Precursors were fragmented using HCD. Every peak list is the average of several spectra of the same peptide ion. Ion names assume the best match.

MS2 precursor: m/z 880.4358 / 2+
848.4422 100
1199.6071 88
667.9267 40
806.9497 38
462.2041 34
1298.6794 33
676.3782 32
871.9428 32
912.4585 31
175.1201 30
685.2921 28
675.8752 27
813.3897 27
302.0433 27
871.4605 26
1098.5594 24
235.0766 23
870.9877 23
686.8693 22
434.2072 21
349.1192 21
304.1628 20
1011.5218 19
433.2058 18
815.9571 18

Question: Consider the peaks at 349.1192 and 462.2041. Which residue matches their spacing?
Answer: The gap amounts to 113.0849; the matching residue is leucine or isoleucine (L/I) at residue mass 113.0841.

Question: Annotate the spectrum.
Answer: 175.1201 y1 +R, 304.1628 y2 +E, 433.2058 y3 +E, 685.2921 y5 +HD, 813.3897 y6 +K, 912.4585 y7 +V, 1011.5218 y8 +V, 1098.5594 y9 +S, 1199.6071 y10 +T, 1298.6794 y11 +V, 235.0766 b2 +M(ox)S, 349.1192 b3 +N, 462.2041 b4 +L, 434.2072 a4, 848.4422 prec-CH4SO++

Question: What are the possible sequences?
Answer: M(ox)SNLVTSVVKHDEER
P(correct): 99%
Close rivals: nothing close